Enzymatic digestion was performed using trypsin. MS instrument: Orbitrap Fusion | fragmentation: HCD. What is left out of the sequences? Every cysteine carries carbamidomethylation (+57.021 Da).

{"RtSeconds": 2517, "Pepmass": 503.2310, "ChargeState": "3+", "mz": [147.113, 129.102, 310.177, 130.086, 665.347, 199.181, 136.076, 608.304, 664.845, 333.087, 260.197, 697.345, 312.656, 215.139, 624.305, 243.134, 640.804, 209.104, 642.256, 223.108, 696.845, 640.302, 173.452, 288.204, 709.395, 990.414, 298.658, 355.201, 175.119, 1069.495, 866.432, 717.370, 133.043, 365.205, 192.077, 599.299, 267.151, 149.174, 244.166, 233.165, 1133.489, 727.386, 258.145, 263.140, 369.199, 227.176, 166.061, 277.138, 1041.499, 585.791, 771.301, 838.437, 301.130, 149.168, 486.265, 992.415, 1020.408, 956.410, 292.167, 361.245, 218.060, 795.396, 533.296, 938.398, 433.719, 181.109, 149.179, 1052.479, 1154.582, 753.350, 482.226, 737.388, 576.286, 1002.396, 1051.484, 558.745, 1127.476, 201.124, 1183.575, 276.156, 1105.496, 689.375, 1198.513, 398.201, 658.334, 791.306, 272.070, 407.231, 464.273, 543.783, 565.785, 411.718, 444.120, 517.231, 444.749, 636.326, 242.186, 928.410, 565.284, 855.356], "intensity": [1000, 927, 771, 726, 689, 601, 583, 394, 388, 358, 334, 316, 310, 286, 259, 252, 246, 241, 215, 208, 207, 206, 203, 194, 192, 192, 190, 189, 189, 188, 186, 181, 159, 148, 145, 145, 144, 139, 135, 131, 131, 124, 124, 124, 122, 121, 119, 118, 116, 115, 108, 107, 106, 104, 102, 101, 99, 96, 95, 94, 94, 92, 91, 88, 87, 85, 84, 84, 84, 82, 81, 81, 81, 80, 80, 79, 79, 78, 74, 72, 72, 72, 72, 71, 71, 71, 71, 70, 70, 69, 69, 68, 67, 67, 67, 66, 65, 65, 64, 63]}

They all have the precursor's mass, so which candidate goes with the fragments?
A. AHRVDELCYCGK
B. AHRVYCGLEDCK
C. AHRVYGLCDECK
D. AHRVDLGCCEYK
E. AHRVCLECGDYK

Select E (AHRVCLECGDYK). Matched b and y ion counts: 4 for A, 4 for B, 4 for C, 6 for D and 15 for E.

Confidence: 0.99
Fragment matches: 129.102 is y1-H2O, 130.086 is y1-NH3, 133.043 is Imm-C(cam), 136.076 is Imm-Y, 147.113 is y1, 181.109 is a2, 209.104 is b2, 292.167 is y2-H2O, 310.177 is y2, 312.656 is b5^2+, 333.087 is int CGD, 365.205 is b3, 369.199 is b6^2+, 433.719 is b7^2+, 464.273 is b4, 482.226 is y4, 624.305 is b5, 642.256 is y5, 709.395 is a6, 737.388 is b6, 771.301 is y6, 838.437 is a7, 866.432 is b7, 1198.513 is b10